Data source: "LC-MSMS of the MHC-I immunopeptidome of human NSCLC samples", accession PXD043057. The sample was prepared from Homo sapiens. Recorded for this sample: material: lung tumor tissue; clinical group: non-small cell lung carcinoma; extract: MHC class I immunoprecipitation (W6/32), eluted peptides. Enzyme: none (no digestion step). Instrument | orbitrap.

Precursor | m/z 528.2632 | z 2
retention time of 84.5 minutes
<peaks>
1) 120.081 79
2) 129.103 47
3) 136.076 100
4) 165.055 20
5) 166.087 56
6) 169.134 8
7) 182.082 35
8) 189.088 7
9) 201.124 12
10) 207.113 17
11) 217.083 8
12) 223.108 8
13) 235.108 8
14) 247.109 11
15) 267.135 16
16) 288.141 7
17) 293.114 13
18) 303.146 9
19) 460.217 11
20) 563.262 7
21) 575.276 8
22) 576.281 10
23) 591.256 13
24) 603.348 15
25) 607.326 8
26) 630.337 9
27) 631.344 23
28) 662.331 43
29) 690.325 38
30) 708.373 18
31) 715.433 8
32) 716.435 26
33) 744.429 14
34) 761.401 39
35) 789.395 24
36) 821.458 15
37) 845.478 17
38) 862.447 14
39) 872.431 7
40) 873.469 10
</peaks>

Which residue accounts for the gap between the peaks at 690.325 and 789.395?
The residue matching the gap of 99.070 is valine (V), residue mass 99.068.

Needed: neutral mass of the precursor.
M = (m/z − 1.00728) × 2 = 1054.512 Da.

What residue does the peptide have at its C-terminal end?
F, that is, phenylalanine.

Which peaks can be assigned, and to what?
166.09 -> y1 +F; 267.14 -> y2 +T; 217.08 -> b2 +SE; 460.22 -> b4 +SR; 591.26 -> b5 +M; 690.33 -> b6 +V; 789.40 -> b7 +V; 872.43 -> b8-H2O; 189.09 -> a2; 563.26 -> a5; 662.33 -> a6; 761.40 -> a7; 120.08 -> immonium F

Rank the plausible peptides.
{"SESRMVVTF": 0.99}

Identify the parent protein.
General transcription factor II-I (GTF2I, P78347), residues 17 to 25.

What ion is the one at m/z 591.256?
m/z 591.256 represents b5, namely the first 5 residues (SESRM), charge 1+.

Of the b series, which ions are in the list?
b2, b4, b5, b6 and b7.